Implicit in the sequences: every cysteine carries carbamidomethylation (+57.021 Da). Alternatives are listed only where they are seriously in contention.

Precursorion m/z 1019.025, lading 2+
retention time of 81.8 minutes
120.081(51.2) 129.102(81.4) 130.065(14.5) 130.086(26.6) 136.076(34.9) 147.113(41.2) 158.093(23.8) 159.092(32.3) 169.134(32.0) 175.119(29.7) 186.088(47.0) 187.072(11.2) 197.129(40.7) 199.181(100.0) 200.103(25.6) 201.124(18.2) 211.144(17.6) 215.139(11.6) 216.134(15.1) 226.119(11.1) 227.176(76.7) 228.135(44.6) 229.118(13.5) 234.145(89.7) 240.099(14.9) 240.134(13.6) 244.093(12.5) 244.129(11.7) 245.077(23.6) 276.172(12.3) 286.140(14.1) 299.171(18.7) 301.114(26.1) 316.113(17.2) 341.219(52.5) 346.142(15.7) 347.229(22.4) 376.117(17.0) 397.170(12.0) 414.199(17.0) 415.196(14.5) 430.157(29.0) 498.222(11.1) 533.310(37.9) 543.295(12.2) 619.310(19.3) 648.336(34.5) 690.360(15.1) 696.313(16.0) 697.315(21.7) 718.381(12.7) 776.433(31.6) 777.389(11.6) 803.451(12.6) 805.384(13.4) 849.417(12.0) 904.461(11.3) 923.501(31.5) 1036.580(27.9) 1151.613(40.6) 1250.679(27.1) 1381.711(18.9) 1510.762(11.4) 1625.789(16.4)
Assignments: {"199.181": "a2", "234.145": "y2", "129.102": "y1-H2O", "227.176": "b2", "341.219": "b3", "120.081": "immonium F", "186.088": "NA internal", "228.135": "LN internal", "147.113": "y1", "1151.613": "y9", "533.310": "y4", "648.336": "y5", "159.092": "immonium W", "776.433": "y6", "923.501": "y7", "430.157": "NADE internal", "1036.580": "y8", "1250.679": "y10", "130.086": "y1-NH3", "301.114": "NAD internal", "158.093": "NA-CO internal", "245.077": "DE internal", "347.229": "y3", "1381.711": "y11", "299.171": "LNA internal", "201.124": "IS internal", "316.113": "ADE internal", "376.117": "DEM internal", "414.199": "LNAD internal", "1625.789": "y13", "346.142": "MVD internal", "216.134": "y2-H2O", "415.196": "DWI internal", "229.118": "DL internal", "276.172": "FK internal", "543.295": "KDWI internal", "244.129": "KD internal", "1510.762": "y12", "187.072": "AD internal"}
Matches:
1) ILNADEMVDLFKDWISK (confidence 99%)
Formula: C93H145N21O28S
Calculated mass: 2036.0289 Da
Share of listed intensity explained: 74%
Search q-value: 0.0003

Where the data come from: Sample: Treponema denticola ATCC 35405. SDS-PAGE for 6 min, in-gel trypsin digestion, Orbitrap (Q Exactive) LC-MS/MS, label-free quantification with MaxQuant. The digest was prepared with trypsin. Instrument = Q Exactive; fragmentation = HCD.